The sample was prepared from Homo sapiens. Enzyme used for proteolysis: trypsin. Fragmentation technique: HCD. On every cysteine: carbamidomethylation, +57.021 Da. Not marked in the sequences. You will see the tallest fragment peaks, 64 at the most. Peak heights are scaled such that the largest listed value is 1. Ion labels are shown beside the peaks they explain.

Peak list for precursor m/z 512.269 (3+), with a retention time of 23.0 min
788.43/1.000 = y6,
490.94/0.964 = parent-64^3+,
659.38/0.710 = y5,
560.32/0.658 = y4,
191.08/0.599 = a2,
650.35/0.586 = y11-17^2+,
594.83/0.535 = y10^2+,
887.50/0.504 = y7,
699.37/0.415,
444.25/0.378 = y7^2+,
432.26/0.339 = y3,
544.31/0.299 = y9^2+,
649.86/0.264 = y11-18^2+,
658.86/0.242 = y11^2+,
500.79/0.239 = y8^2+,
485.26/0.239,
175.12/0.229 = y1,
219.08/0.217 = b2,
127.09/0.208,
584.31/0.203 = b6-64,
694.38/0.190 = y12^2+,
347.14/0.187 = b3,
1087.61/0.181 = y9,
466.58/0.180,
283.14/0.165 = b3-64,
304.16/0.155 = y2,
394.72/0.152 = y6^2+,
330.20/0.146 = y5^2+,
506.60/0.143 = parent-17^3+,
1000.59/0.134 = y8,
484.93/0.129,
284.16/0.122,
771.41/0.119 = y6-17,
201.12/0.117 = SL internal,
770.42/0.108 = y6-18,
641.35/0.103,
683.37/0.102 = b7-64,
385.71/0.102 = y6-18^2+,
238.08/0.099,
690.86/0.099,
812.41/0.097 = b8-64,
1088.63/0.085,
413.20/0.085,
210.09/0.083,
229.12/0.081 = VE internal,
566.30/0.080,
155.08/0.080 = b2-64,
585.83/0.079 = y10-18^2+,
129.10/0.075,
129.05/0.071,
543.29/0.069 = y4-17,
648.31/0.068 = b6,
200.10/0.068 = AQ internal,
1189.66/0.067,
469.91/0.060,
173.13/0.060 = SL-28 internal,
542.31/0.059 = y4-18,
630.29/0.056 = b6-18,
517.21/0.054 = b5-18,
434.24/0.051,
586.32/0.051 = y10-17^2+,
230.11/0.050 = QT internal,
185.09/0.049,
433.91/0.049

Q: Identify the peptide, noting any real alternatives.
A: M(+15.99)AQTSLVEVQKER
Match confidence: 0.99
Not ruled out: n/a

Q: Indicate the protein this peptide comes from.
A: Testis-expressed protein 13A (TEX13A, Q9BXU3), residues 131 to 143.